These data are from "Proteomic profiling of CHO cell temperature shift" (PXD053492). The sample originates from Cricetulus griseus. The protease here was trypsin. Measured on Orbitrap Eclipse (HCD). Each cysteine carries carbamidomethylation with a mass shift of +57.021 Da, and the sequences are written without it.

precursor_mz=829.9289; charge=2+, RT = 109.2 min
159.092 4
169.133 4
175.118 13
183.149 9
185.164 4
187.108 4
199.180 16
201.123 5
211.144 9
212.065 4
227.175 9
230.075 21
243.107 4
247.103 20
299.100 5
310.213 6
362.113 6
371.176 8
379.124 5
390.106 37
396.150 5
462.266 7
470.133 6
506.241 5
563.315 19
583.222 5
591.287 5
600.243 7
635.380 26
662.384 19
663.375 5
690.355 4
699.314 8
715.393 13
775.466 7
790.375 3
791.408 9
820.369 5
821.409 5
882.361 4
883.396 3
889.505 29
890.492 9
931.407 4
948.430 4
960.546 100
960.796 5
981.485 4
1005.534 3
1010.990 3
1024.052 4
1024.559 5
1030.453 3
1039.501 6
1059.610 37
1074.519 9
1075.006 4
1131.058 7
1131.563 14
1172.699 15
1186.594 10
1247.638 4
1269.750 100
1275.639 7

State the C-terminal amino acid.
R = arginine.

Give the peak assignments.
y1 175.12
y4 462.27
y5 563.32
y6 662.38
y7 775.47
y8 889.51
y9 960.55
y10 1059.61
y11 1172.70
y12 1269.75
y12²⁺ 635.38
y13²⁺ 715.39
b2 230.08
b3 390.11
b5 600.24
b6 699.31
b2-H2O 212.07
b4-NH3 470.13
b5-NH3 583.22
a3 362.11
prec-NH3²⁺ 821.41
internal PL-CO 183.15
internal VT 201.12
internal PL 211.14
internal PLV 310.21
internal CPL 371.18

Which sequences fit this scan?
DNCPLVANLVTSSLR (99%)

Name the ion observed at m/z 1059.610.
The signal at m/z 1059.610 is annotated y10: the last 10 residues (VANLVTSSLR), charge 1+.

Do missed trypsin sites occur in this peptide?
No.